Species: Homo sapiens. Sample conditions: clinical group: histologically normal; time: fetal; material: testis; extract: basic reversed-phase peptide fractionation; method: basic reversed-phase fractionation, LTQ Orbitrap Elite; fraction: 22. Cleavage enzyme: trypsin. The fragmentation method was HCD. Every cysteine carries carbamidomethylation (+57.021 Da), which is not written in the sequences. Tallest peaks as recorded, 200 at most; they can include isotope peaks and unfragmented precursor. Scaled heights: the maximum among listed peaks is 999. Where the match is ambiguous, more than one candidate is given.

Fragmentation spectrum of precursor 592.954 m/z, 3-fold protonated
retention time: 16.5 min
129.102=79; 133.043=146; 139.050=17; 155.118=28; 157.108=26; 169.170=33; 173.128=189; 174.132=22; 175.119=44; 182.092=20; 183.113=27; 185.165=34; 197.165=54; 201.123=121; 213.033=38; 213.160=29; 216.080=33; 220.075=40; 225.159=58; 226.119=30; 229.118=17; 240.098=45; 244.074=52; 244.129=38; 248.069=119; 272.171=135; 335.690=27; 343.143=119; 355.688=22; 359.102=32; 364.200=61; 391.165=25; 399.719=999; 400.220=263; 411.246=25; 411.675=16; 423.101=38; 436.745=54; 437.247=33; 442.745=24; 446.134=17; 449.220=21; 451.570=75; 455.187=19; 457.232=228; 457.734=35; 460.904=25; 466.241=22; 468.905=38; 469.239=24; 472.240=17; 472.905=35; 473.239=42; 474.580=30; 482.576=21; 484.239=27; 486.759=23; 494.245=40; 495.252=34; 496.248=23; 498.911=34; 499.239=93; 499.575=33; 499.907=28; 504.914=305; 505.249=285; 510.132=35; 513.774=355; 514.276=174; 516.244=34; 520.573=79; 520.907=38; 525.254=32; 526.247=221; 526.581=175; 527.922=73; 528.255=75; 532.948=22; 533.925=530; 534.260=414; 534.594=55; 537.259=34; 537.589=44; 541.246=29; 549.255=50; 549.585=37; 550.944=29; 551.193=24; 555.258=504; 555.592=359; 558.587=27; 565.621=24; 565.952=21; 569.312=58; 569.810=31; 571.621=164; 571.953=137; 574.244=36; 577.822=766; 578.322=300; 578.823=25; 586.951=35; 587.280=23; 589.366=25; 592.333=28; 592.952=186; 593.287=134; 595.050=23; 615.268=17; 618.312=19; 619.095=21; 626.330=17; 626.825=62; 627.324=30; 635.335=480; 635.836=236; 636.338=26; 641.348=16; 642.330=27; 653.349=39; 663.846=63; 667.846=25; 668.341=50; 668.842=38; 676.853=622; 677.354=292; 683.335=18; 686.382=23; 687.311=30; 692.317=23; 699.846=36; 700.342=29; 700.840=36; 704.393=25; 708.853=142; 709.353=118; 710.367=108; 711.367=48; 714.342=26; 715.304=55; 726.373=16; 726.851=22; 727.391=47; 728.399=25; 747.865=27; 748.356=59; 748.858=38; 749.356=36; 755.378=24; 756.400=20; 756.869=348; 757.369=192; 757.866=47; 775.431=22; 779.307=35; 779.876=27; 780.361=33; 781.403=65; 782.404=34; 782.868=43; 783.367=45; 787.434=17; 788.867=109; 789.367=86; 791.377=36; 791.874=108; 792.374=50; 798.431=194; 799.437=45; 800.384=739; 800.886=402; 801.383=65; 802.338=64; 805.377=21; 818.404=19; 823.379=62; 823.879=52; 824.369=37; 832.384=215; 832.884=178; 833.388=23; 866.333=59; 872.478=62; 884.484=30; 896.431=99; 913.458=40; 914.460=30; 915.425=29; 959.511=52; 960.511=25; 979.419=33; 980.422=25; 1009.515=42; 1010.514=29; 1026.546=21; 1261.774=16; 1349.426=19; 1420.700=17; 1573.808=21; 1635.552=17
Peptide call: ISCM[Oxidation]DKLDAGGGQRPR, probability 99%
Mods: oxidation on M4; Calculated monoisotopic mass: 1775.8407 Da; Backbone bonds with an ion: 12 of 15; Order not shown by the fragments: G11-R14
Explained peaks: 175.119 y1, 272.171 y2, 335.690 y6(2+), 727.391 y7, 364.200 y7(2+), 798.431 y8, 399.719 y8(2+), 913.458 y9, 457.232 y9(2+), 1026.546 y10, 513.774 y10(2+), 577.822 y11(2+), 635.335 y12(2+), 708.853 y13(2+), 472.905 y13(3+), 788.867 y14(2+), 526.247 y14(3+), 832.384 y15(2+), 555.258 y15(3+), 201.123 b2, 979.419 b8, 157.108 y1-18, 411.246 y3-17, 653.349 y6-17, 710.367 y7-17, 355.688 y7-17(2+), 781.403 y8-17, 896.431 y9-17, 1009.515 y10-17, 569.312 y11-17(2+), 626.330 y12-18(2+), 626.825 y12-17(2+), 676.853 y13-64(2+), 699.846 y13-18(2+), 756.869 y14-64(2+), 780.361 y14-17(2+), 800.384 y15-64(2+), 823.379 y15-18(2+), 183.113 b2-18, 343.143 b3-18, 687.311 b6-64, 915.425 b8-64, 574.244 b11-17(2+), 173.128 a2, 571.621 precursor-64(3+), 586.951 precursor-18(3+), 592.952 precursor(3+), 220.075 SC-28 internal, 229.118 LD internal, 244.129 DK internal, 248.069 SC internal, 391.165 M[Oxidation]DK internal, 423.101 CM[Oxidation]D internal, 472.240 DKLD internal, 510.132 SCM[Oxidation]D internal, 551.193 CM[Oxidation]DK internal, 133.043 immonium C(cam), 174.132 a2 isotope, 400.220 y8(2+) isotope, 457.734 y9(2+) isotope, 473.239 y13(3+) isotope, 514.276 y10(2+) isotope, 526.581 y14(3+) isotope, 555.592 y15(3+) isotope, 569.810 y11-17(2+) isotope, 571.953 precursor-64(3+) isotope, 578.322 y11(2+) isotope, 578.823 y11(2+) 2nd isotope, 587.280 precursor-18(3+) isotope, 593.287 precursor(3+) isotope, 627.324 y12-17(2+) isotope, 635.836 y12(2+) isotope, 636.338 y12(2+) 2nd isotope, 677.354 y13-64(2+) isotope, 700.342 y13-18(2+) isotope, 700.840 y13-18(2+) 2nd isotope, 709.353 y13(2+) isotope, 711.367 y7-17 isotope, 728.399 y7 isotope, 757.369 y14-64(2+) isotope, 757.866 y14-64(2+) 2nd isotope, 782.404 y8-17 isotope, 789.367 y14(2+) isotope, 799.437 y8 isotope, 800.886 y15-64(2+) isotope, 801.383 y15-64(2+) 2nd isotope, 823.879 y15-18(2+) isotope, 832.884 y15(2+) isotope, 833.388 y15(2+) 2nd isotope, 914.460 y9 isotope, 980.422 b8 isotope, 1010.514 y10-17 isotope